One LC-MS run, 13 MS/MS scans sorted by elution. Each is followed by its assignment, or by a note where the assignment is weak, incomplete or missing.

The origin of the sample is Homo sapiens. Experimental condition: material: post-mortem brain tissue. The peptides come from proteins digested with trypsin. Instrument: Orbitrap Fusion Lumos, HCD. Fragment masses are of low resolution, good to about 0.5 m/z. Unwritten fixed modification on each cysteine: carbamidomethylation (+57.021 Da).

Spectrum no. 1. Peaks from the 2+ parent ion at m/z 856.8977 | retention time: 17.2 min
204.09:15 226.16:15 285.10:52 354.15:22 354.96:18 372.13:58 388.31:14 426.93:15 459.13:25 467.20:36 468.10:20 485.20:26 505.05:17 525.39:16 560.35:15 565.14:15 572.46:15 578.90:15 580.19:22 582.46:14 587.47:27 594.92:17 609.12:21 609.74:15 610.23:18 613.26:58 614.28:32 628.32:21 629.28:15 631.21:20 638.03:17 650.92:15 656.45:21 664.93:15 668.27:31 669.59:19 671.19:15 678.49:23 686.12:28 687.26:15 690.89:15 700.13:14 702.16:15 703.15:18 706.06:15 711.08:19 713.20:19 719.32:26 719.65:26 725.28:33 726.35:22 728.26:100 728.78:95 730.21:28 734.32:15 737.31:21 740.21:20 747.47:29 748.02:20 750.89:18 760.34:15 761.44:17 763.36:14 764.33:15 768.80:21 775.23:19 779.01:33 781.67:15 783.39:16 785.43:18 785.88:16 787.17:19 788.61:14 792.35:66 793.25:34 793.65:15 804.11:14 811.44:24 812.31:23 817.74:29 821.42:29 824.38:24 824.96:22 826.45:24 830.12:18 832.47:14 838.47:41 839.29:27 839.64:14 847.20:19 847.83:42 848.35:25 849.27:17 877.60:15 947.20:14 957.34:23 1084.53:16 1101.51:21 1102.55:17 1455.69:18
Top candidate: EGAPGAEGSP[Oxidation]GRDGSPGAK (prob. 65%)
Observed mass: 1711.781 Da
Annotation: y(4)-H2O+ = 354.15 | y(4)+ = 372.13 | y(5)+ = 459.13 | y(7)-H2O+ = 613.26 | y(7)+ = 631.21 | y(16)++ = 728.26 | y(18)++ = 792.35 | y(9)-H2O+ = 826.45 | prec-H2O++ = 847.83 | y(10)+ = 957.34 | y(12)-NH3+ = 1084.53 | y(12)+ = 1101.51 | y(12)+ isotope = 1102.55 | y(16)+ = 1455.69

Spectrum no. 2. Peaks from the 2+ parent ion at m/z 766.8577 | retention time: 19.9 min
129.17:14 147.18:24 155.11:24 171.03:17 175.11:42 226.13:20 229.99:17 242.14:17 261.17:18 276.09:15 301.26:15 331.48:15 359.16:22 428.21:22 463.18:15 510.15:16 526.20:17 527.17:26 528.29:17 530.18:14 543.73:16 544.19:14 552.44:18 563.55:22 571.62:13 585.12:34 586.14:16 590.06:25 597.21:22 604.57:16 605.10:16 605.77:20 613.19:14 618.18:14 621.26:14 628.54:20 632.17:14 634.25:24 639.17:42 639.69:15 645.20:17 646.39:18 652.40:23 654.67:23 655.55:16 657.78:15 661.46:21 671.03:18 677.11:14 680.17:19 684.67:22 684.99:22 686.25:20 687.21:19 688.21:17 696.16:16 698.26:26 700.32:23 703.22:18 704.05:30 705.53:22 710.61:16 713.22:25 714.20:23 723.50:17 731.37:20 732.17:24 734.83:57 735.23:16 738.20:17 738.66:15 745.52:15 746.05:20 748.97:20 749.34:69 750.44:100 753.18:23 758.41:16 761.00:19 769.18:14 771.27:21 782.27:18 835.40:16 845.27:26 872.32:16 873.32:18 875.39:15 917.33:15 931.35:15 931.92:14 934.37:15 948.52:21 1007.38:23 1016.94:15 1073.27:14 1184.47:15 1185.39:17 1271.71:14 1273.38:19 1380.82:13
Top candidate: SSSSVHLM[Oxidation]PQSN[Deamidated]NK (prob. 50%) or SSSSVHLM[Oxidation]PQSNN[Deamidated]K (prob. 45%)
The fragments leave the site open.
Observed mass: 1531.701 Da
Annotation for the leading candidate: y(1)+ or a(2)+ = 147.18 | b(2)+ = 175.11 | y(2)+ = 261.17 | y(4)+ = 463.18 | b(6)+ = 585.12 | b(6)+ isotope = 586.14 | b(7)-H2O+ or y(12)++ = 680.17 | b(7)+ = 698.26 | y(13)++ = 723.50 | y(7)+ = 835.40 | b(8)+ = 845.27 | y(8)+ = 948.52 | y(10)+ = 1184.47 | y(11)+ = 1271.71

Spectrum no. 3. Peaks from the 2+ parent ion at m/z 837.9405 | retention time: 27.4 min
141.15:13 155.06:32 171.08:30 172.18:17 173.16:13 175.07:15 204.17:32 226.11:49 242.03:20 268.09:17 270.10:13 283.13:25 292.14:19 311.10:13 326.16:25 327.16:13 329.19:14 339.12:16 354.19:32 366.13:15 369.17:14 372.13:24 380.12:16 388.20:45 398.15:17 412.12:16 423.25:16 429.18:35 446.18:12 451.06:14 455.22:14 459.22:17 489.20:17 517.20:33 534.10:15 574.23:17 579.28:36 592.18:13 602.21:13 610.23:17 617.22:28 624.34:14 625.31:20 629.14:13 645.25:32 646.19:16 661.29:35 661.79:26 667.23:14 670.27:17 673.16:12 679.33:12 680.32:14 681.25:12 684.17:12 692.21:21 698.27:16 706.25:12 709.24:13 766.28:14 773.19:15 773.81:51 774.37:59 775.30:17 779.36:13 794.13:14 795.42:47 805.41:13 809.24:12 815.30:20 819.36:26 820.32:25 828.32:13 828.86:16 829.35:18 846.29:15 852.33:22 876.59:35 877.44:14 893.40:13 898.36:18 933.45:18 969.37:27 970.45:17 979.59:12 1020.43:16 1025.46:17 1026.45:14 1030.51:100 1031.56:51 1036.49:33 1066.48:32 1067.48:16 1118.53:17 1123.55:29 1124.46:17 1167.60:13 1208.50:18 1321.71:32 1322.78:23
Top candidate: GAPGAPGHPGPPGPVGPAGK (prob. 99%)
Mass error: +1.6 ppm | Matched intensity: 35% | Bonds covered: 13 of 19 | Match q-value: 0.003 | Observed mass: 1673.866 Da
Annotation: y(2)+ = 204.17 | b(3)+ = 226.11 | b(4)+ = 283.13 | a(5)+ = 326.16 | b(5)+ = 354.19 | y(4)+ = 372.13 | a(6)+ = 423.25 | y(5)+ = 429.18 | a(8)+ = 617.22 | y(7)+ = 625.31 | b(8)+ = 645.25 | b(8)+ isotope = 646.19 | y(15)++ = 661.29 | y(18)++ = 774.37 | y(9)+ = 779.36 | prec-H2O++ = 828.86 | y(10)+ = 876.59 | y(10)+ isotope = 877.44 | y(11)+ = 933.45 | y(12)+ = 1030.51 | y(12)+ isotope = 1031.56 | y(13)+ = 1167.60 | y(15)+ = 1321.71 | y(15)+ isotope = 1322.78

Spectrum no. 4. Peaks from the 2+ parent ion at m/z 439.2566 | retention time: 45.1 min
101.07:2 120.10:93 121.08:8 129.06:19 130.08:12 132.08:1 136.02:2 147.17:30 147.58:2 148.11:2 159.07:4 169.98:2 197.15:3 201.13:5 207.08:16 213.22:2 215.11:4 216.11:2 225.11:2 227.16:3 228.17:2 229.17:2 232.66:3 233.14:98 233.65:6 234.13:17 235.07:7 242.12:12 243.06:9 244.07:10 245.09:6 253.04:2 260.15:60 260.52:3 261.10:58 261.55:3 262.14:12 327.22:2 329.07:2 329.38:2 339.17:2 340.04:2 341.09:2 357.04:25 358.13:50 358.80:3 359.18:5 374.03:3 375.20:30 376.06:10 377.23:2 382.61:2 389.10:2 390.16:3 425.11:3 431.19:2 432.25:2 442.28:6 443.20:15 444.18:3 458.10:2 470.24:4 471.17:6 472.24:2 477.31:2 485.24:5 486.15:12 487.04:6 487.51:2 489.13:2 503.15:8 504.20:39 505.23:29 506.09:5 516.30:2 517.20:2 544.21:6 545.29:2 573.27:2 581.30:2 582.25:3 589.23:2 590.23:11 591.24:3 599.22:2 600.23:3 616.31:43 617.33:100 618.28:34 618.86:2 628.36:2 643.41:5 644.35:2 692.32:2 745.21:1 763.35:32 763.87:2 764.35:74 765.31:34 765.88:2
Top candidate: IFLQ[Deamidated]DIK (prob. 98%)
Mass error: +3.4 ppm | Matched intensity: 56% | Bonds covered: 6 of 6 | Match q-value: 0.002 | Observed mass: 876.499 Da
Annotation: immonium F = 120.10 | y(1)-H2O+ = 129.06 | y(1)+ = 147.17 | a(2)+ = 233.14 | y(2)-H2O+ = 242.12 | y(2)+ = 260.15 | y(3)-NH3+ = 358.13 | y(3)+ = 375.20 | y(3)+ isotope = 376.06 | b(4)-H2O+ = 485.24 | b(4)-NH3+ or y(4)-H2O+ = 486.15 | b(4)+ = 503.15 | y(4)+ = 504.20 | y(5)+ = 617.33 | y(6)+ = 764.35 | y(6)+ isotope = 765.31

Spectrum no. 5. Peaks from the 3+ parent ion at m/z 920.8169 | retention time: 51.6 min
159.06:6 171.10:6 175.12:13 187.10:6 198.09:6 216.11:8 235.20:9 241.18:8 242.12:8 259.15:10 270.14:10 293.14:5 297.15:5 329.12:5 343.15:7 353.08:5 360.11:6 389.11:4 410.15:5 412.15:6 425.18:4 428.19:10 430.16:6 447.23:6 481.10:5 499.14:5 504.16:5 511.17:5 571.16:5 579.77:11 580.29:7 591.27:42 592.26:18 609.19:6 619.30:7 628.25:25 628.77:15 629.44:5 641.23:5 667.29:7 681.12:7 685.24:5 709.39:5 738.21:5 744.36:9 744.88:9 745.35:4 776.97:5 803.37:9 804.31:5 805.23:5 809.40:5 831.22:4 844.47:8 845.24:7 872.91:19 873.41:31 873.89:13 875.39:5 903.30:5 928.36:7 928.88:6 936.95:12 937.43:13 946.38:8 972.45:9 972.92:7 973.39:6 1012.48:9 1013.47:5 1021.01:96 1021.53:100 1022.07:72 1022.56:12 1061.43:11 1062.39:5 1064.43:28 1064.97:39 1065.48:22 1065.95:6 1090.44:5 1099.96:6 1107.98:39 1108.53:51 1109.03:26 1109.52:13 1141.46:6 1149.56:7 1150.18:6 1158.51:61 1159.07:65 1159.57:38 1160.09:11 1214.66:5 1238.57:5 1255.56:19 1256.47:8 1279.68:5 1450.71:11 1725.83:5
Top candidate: VSTR[Deamidated]TSSPAQGAEASVSALRPDLGFVR (prob. 90%)
Mass error: +3.1 ppm | Matched intensity: 37% | Bonds covered: 13 of 26 | Observed mass: 2759.429 Da
Annotation: a(2)+ = 159.06 | y(1)+ = 175.12 | b(2)+ = 187.10 | b(3)-H2O+ = 270.14 | b(4)-NH3+ = 428.19 | y(5)+ = 591.27 | y(5)+ isotope = 592.26 | b(13)-H2O++ = 628.25 | y(14)++ = 744.88 | y(7)+ = 803.37 | y(7)+ isotope = 804.31 | y(16)++ = 844.47 | y(17)++ = 873.41 | y(18)++ = 937.43 | y(19)++ = 972.45 | y(20)-H2O++ or y(20)-NH3++ = 1012.48 | y(20)++ = 1021.53 | y(21)++ = 1064.97 | y(22)++ = 1108.53 | y(23)++ = 1159.07 | b(13)-H2O+ = 1255.56 | b(13)-H2O+ isotope = 1256.47

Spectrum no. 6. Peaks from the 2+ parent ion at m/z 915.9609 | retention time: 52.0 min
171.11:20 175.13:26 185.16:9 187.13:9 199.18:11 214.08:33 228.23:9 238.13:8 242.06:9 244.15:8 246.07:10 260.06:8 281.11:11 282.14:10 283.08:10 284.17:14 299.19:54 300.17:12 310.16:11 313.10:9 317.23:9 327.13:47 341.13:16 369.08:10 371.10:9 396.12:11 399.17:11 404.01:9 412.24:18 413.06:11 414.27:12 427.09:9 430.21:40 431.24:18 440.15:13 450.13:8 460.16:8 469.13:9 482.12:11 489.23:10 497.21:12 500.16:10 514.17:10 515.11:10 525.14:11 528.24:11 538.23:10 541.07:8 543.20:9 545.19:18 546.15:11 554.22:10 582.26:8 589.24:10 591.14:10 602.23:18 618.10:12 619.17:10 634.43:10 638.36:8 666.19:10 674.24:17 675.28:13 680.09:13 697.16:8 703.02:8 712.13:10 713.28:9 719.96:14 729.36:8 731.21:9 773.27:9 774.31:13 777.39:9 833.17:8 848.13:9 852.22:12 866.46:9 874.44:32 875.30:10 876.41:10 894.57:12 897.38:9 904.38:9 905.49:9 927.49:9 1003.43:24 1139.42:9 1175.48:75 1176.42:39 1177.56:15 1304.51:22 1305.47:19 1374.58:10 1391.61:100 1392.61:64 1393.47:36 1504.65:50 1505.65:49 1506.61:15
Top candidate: GVGIISEGN[Deamidated]ETVEDIAAR (prob. 90%)
Mass error: +3.6 ppm | Matched intensity: 51% | Bonds covered: 15 of 17 | Observed mass: 1829.907 Da
Annotation: y(1)+ = 175.13 | b(3)+ = 214.08 | y(2)+ = 246.07 | y(3)-H2O+ or a(4)+ = 299.19 | y(3)+ = 317.23 | b(4)+ = 327.13 | a(5)+ or y(4)-H2O+ = 412.24 | y(4)+ = 430.21 | b(5)+ = 440.15 | y(5)-NH3+ = 528.24 | y(5)+ = 545.19 | b(7)-H2O+ = 638.36 | y(6)+ = 674.24 | b(8)+ = 713.28 | y(7)+ = 773.27 | y(8)+ = 874.44 | y(8)+ isotope = 875.30 | y(9)+ = 1003.43 | b(12)-H2O+ = 1139.42 | y(11)+ = 1175.48 | y(11)+ isotope = 1176.42 | y(12)+ = 1304.51 | y(12)+ isotope = 1305.47 | y(13)-NH3+ = 1374.58 | y(13)+ = 1391.61 | y(13)+ isotope = 1392.61 | y(14)+ = 1504.65 | y(14)+ isotope = 1505.65

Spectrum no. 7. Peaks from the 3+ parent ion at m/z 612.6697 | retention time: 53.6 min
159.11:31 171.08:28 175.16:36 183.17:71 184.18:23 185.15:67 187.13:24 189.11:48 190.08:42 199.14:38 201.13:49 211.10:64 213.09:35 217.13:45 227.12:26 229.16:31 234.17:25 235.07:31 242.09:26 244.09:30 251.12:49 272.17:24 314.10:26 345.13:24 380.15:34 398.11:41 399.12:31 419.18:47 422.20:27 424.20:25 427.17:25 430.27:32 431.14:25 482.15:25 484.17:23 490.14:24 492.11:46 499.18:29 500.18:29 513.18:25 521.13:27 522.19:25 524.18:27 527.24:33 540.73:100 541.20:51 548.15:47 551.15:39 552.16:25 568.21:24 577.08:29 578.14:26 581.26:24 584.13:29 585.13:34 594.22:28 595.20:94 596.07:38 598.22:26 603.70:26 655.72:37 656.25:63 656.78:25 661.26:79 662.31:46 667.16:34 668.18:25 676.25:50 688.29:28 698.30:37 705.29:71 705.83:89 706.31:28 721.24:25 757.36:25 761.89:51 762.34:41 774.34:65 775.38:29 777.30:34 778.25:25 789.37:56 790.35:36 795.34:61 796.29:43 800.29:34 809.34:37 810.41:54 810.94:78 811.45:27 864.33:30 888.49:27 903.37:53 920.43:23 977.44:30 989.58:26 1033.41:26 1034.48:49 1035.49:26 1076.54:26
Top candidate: SEPLVSFSTVLKQ[Deamidated]PFR (prob. 99%)
Mass error: +2.4 ppm | Matched intensity: 21% | Bonds covered: 12 of 15 | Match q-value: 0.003 | Observed mass: 1834.987 Da
Annotation: y(1)+ = 175.16 | a(2)+ = 189.11 | b(2)+ = 217.13 | b(3)+ = 314.10 | y(3)+ = 419.18 | b(8)++ = 424.20 | b(4)+ = 427.17 | b(10)++ = 524.18 | y(4)+ = 548.15 | y(11)++ = 656.25 | y(5)+ = 676.25 | y(12)++ = 705.83 | y(13)++ = 761.89 | y(6)+ = 789.37 | y(6)+ isotope = 790.35 | y(14)++ = 810.41 | y(7)+ = 888.49 | y(8)+ = 989.58 | y(9)+ = 1076.54

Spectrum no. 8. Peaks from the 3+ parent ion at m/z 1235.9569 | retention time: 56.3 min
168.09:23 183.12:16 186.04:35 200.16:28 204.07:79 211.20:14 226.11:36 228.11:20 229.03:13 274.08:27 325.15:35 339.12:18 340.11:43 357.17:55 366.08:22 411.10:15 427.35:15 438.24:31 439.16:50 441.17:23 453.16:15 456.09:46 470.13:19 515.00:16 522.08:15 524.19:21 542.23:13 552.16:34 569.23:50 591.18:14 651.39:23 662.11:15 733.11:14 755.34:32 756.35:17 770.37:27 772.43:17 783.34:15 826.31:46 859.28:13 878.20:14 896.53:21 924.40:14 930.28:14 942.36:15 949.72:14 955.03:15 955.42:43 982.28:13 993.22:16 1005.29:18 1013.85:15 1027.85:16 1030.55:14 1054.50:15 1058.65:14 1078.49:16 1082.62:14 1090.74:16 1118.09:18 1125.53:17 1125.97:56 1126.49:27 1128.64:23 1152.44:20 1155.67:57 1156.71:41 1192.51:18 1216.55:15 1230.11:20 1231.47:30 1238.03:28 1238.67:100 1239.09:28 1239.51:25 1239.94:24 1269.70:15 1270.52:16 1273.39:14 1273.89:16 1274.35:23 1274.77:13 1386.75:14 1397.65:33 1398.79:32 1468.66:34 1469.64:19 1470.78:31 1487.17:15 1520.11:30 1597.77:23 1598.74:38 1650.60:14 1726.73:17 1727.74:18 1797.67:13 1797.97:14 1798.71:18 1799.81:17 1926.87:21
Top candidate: QVEVIVDTGAM[Oxidation]APGAPQVQAEEAELTVEAGHTATLR picked at isotope +1 (prob. 50%) or QVEVIVDTGAM[Oxidation]APGAPQVQ[Deamidated]AEEAELTVEAGHTATLR (prob. 20%) or QVEVIVDTGAMAP[Oxidation]GAPQVQ[Deamidated]AEEAELTVEAGHTATLR (prob. 5%)
Observed mass: 3704.849 Da (M+1 peak)
Annotation for the leading candidate: b(2)+ = 228.11 | b(3)-H2O+ = 339.12 | b(3)-NH3+ = 340.11 | b(3)+ = 357.17 | b(4)-H2O+ = 438.24 | b(4)-NH3+ = 439.16 | b(4)+ = 456.09 | b(5)+ = 569.23 | b(6)-NH3+ = 651.39 | y(7)+ = 755.34 | y(7)+ isotope = 756.35 | b(7)+ = 783.34 | y(8)+ = 826.31 | b(9)-NH3+ = 924.40 | y(9)+ = 955.42 | y(10)+ = 1054.50 | y(21)++ = 1125.97 | y(11)+ = 1155.67 | y(11)+ isotope = 1156.71 | y(24)++ = 1238.03 | y(25)++ = 1273.89 | y(13)+ = 1397.65 | y(13)+ isotope = 1398.79 | y(14)+ = 1468.66 | y(14)+ isotope = 1469.64 | y(15)+ = 1597.77 | y(16)+ = 1726.73 | y(16)+ isotope = 1727.74 | y(17)+ = 1797.67

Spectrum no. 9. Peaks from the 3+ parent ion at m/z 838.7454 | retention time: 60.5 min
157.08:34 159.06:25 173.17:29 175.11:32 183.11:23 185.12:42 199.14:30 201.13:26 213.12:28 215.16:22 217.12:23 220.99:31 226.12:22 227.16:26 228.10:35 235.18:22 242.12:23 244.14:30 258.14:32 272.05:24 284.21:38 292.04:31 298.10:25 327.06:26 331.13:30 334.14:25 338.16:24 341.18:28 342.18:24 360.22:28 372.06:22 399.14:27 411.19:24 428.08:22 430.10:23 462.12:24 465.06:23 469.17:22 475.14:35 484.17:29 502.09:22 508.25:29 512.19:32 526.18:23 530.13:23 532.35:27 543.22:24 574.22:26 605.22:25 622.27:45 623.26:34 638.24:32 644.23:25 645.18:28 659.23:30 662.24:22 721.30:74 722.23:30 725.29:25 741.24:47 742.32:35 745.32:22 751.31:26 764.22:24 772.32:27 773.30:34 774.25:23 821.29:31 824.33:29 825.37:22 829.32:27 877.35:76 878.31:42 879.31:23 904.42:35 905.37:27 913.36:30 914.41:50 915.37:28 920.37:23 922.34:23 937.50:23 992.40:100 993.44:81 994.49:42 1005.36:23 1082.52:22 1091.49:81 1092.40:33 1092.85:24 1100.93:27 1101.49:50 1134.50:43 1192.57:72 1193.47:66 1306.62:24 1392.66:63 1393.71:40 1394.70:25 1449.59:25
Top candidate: YGIEDTQDTVSLTVDGVVFHYR (prob. 99%)
Mass error: +2.8 ppm | Matched intensity: 33% | Bonds covered: 13 of 21 | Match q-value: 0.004 | Observed mass: 2513.214 Da
Annotation: y(1)-H2O+ = 157.08 | y(1)+ = 175.11 | b(2)+ = 220.99 | b(3)+ = 334.14 | y(2)+ = 338.16 | y(3)+ = 475.14 | b(11)++ or y(4)-NH3+ = 605.22 | y(4)+ = 622.27 | b(12)++ or b(6)-NH3+ = 662.24 | y(5)+ = 721.30 | y(5)+ isotope = 722.23 | y(7)+ = 877.35 | y(7)+ isotope = 878.31 | b(8)+ = 922.34 | y(8)+ = 992.40 | y(8)+ isotope = 993.44 | b(9)-H2O+ = 1005.36 | y(9)+ = 1091.49 | y(9)+ isotope = 1092.40 | y(10)+ = 1192.57 | y(10)+ isotope = 1193.47 | y(12)+ = 1392.66 | y(12)+ isotope = 1393.71

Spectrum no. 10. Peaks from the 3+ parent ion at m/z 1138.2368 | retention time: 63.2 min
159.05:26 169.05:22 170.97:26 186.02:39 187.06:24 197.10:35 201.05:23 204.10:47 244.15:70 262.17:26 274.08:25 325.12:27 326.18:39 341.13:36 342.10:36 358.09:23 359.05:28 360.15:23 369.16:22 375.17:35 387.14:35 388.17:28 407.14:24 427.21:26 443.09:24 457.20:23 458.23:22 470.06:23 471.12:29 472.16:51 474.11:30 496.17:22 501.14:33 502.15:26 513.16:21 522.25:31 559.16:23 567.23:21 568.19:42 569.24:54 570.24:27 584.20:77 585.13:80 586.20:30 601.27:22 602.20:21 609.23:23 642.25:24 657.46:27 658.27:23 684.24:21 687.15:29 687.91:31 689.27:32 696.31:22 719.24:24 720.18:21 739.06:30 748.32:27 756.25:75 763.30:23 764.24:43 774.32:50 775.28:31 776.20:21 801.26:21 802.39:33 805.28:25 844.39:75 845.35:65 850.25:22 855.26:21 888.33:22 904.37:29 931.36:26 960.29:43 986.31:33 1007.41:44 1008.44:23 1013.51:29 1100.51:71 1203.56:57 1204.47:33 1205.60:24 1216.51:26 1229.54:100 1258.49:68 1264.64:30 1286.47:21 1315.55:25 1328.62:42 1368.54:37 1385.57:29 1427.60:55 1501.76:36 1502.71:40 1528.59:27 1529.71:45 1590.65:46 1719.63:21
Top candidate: QQLQSPFEGQEIPMTGIPVQPVYPYPQDPK picked at isotope +1 (prob. 40%) or Q[Deamidated]QLQSPFEGQEIPMTGIPVQPVYPYPQDPK (prob. 30%) or QQ[Deamidated]LQSPFEGQEIPMTGIPVQPVYPYPQDPK (prob. 10%) or QQLQ[Deamidated]SPFEGQEIPMTGIPVQPVYPYPQDPK (prob. 5%)
Observed mass: 3411.689 Da (M+1 peak)
Annotation for the leading candidate: y(2)+ = 244.15 | a(3)+ or y(3)-NH3+ = 342.10 | y(3)+ = 359.05 | b(5)-H2O+ or y(5)-NH3+ = 567.23 | b(5)-NH3+ = 568.19 | y(5)+ = 584.20 | b(5)+ = 585.13 | b(5)+ isotope = 586.20 | y(7)+ = 844.39 | y(8)+ = 1007.41 | y(8)+ isotope = 1008.44 | y(10)+ = 1203.56 | y(10)+ isotope = 1204.47 | b(12)+ = 1385.57

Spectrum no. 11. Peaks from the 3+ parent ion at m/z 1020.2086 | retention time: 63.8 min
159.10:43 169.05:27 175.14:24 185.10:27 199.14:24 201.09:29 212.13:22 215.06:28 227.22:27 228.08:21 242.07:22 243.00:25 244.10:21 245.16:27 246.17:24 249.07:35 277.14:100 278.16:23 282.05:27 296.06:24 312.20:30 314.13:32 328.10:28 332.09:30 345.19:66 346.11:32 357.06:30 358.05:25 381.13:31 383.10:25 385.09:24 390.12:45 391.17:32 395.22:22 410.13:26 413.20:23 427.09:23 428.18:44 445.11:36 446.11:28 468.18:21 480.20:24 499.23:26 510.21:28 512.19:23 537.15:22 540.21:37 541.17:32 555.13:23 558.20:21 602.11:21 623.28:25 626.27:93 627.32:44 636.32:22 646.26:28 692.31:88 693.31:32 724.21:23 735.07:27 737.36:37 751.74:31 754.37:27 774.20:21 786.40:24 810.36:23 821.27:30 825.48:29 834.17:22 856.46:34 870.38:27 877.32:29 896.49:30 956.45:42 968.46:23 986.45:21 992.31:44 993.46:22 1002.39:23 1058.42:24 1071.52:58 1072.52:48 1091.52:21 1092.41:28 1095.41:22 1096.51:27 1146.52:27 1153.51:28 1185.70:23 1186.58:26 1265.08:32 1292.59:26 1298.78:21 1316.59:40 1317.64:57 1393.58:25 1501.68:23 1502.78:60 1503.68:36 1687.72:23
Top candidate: KAQVIDLQAEGYWEELLDTTQPAIVVK picked at isotope +1 (prob. 45%) or KAQVIDLQAEGYWEELLDTTQ[Deamidated]PAIVVK (prob. 20%)
Deamidation and a 13C precursor both add about 1 Da.
Observed mass: 3057.604 Da (M+1 peak)
Annotation for the leading candidate: immonium W = 159.10 | y(3)+ = 345.19 | b(4)-NH3+ = 410.13 | b(4)+ = 427.09 | y(8)++ = 428.18 | b(5)+ = 540.21 | y(6)+ = 626.27 | y(6)+ isotope = 627.32 | y(7)-NH3+ = 737.36 | b(13)++ = 751.74 | y(7)+ = 754.37 | b(8)+ = 896.49 | y(9)+ = 956.45 | y(10)+ = 1071.52 | y(10)+ isotope = 1072.52 | b(10)+ = 1096.51 | b(11)+ = 1153.51 | b(22)++ = 1265.08 | b(12)+ = 1316.59 | b(13)+ = 1502.78 | b(13)+ isotope = 1503.68

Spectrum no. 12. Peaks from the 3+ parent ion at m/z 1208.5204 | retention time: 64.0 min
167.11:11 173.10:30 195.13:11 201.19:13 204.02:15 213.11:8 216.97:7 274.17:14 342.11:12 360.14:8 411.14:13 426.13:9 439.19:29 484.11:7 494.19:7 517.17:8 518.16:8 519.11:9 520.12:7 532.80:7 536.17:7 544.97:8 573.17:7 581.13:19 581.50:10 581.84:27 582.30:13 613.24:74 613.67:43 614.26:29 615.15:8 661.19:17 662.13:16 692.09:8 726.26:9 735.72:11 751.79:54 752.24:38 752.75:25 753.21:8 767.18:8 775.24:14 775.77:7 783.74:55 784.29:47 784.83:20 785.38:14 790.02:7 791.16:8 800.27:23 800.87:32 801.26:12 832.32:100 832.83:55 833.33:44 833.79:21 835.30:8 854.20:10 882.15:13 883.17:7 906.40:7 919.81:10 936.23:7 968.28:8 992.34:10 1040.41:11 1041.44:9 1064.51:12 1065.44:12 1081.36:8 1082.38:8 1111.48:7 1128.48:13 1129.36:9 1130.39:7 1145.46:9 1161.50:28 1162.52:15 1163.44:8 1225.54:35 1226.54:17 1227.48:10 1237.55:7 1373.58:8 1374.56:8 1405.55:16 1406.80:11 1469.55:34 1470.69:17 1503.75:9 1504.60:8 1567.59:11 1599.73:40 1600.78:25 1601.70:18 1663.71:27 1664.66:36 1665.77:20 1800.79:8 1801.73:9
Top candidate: TVSDCCPDFWDFCLGVPPPFPPIQ[Deamidated]GCM[Oxidation]HGGR (prob. 70%) or TVSDCCPDFWDFCLGVPPPFPPIQGCM[Oxidation]HGGR picked at isotope +1 (prob. 10%)
Deamidation and a 13C precursor both add about 1 Da.
Observed mass: 3622.539 Da
Annotation for the leading candidate: a(2)+ = 173.10 | b(2)+ = 201.19 | y(4)+ = 426.13 | y(5)+ = 573.17 | y(11)++ = 613.67 | y(14)++ = 784.29 | y(15)++ = 832.83 | b(9)-H2O+ = 1064.51 | b(9)+ = 1082.38 | y(10)-H2O+ = 1111.48 | y(12)+ = 1373.58 | y(12)+ isotope = 1374.56 | y(14)+ = 1567.59 | b(27)++ = 1599.73 | y(15)+ = 1664.66 | y(15)+ isotope = 1665.77

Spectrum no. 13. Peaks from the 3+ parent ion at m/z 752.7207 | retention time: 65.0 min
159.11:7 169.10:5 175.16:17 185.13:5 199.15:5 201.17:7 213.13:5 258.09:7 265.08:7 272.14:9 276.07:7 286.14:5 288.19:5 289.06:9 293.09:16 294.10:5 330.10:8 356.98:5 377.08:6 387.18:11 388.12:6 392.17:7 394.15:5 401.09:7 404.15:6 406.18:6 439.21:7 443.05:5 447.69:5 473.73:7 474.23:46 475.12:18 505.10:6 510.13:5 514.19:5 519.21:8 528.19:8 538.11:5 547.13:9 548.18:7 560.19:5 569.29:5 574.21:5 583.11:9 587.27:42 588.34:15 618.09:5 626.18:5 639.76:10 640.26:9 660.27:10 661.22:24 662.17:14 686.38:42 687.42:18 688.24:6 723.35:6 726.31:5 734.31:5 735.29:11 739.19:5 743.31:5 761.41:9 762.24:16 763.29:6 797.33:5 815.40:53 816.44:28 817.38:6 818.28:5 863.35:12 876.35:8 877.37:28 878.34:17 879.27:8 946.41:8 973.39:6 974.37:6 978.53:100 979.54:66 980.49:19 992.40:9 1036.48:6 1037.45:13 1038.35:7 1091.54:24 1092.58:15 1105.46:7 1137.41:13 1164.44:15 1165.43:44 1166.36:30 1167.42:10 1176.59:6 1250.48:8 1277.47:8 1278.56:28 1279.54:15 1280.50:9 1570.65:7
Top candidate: DRFQ[Deamidated]LTDCQIYEVLSVIR (prob. 95%)
Mass error: +6.5 ppm | Matched intensity: 64% | Bonds covered: 14 of 17 | Observed mass: 2255.140 Da
Annotation: y(1)+ = 175.16 | b(2)+ = 272.14 | y(2)+ = 288.19 | y(3)+ = 387.18 | b(3)-H2O+ = 401.09 | b(7)++ = 439.21 | y(4)+ = 474.23 | y(4)+ isotope = 475.12 | b(8)++ = 519.21 | y(5)-H2O+ = 569.29 | b(9)-H2O++ = 574.21 | b(9)++ = 583.11 | y(5)+ = 587.27 | y(5)+ isotope = 588.34 | b(10)++ = 639.76 | b(5)+ = 661.22 | y(6)+ = 686.38 | y(6)+ isotope = 687.42 | a(6)+ = 734.31 | b(6)+ = 762.24 | b(6)+ isotope = 763.29 | y(7)-H2O+ = 797.33 | y(7)+ = 815.40 | y(7)+ isotope = 816.44 | b(7)+ = 877.37 | b(7)+ isotope = 878.34 | y(8)+ = 978.53 | y(8)+ isotope = 979.54 | b(8)+ = 1037.45 | b(8)+ isotope = 1038.35 | y(9)+ = 1091.54 | y(9)+ isotope = 1092.58 | b(9)+ = 1165.43 | b(9)+ isotope = 1166.36 | b(10)+ = 1278.56 | b(10)+ isotope = 1279.54 | b(12)+ = 1570.65